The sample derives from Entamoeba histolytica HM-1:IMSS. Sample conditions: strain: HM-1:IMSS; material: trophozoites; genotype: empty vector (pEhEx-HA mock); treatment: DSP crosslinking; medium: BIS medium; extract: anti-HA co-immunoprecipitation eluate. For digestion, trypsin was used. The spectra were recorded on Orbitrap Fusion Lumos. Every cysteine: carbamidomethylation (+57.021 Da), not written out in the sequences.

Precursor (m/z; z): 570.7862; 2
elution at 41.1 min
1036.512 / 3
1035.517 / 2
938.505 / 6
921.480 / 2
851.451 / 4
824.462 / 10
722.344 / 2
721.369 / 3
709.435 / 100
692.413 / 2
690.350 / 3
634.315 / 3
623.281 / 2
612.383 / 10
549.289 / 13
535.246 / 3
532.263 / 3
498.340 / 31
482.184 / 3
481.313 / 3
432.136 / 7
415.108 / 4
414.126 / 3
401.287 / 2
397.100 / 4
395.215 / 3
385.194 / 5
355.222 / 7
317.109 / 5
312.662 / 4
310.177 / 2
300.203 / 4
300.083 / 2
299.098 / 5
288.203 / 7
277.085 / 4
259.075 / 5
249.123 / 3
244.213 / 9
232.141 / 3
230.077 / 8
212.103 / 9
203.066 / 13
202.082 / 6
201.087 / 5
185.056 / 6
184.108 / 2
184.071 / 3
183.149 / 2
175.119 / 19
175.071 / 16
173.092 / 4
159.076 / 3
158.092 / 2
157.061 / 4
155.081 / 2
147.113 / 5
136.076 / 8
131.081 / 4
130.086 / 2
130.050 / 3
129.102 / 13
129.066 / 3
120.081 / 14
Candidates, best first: {"DSNDPNPIIR": 0.99}
Monoisotopic mass: 1139.5571 Da | Matched intensity: 64% | Bonds covered: 8 of 9 | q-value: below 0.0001 | Taxon: Entamoeba histolytica | Residues whose order the peaks leave open: D1-S2
Marked peaks: {"y1-NH3": 158.092, "a2": 175.071, "y1": 175.119, "int. SN-H2O": 184.071, "int. PN-CO": 184.108, "b2-H2O": 185.056, "int. SN": 202.082, "b2": 203.066, "int. PN": 212.103, "int. ND": 230.077, "y2": 288.203, "b3-H2O": 299.098, "b3-NH3": 300.083, "b3": 317.109, "y6++": 355.222, "y3": 401.287, "b4-H2O": 414.126, "b4-NH3": 415.108, "b4": 432.136, "y4-NH3": 481.313, "y4": 498.340, "y5": 612.383, "y6-NH3": 692.413, "y6": 709.435, "y7": 824.462, "y8-NH3": 921.480, "y8": 938.505}